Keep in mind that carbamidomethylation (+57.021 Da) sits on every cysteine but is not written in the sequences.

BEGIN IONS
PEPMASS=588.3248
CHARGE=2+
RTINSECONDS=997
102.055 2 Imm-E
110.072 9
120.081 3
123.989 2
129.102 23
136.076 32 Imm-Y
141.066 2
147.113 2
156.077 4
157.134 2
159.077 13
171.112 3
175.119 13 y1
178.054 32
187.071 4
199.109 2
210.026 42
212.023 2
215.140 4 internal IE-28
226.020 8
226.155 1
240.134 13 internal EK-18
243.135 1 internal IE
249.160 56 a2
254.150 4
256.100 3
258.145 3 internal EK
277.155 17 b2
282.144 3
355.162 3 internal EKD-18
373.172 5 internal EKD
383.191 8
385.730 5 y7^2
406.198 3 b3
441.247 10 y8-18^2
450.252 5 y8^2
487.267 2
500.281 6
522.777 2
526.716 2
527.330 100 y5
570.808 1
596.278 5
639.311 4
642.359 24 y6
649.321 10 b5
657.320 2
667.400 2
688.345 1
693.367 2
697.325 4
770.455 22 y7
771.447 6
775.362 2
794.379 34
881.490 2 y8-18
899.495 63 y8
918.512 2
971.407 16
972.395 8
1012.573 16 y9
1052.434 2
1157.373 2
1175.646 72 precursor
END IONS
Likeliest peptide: YIEKDPALAR, 0.99
PTMs: none | Calculated mass: 1174.6346 Da | Error: +0.4 ppm | Matched intensity: 64% | Order taken from the database: P6-A9

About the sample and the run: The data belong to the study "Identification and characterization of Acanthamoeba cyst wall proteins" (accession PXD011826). organism=Acanthamoeba castellanii str. Neff. Proteomic identification of cyst wall proteins of Acanthamoeba castellanii from purified mature cyst walls. Biological replicates were digested in solution or in gel with trypsin or chymotrypsin and analysed by LC-MS/MS to identify lectin families. The sample: strain: Neff; material: purified mature cyst walls. Protease for the digest: trypsin.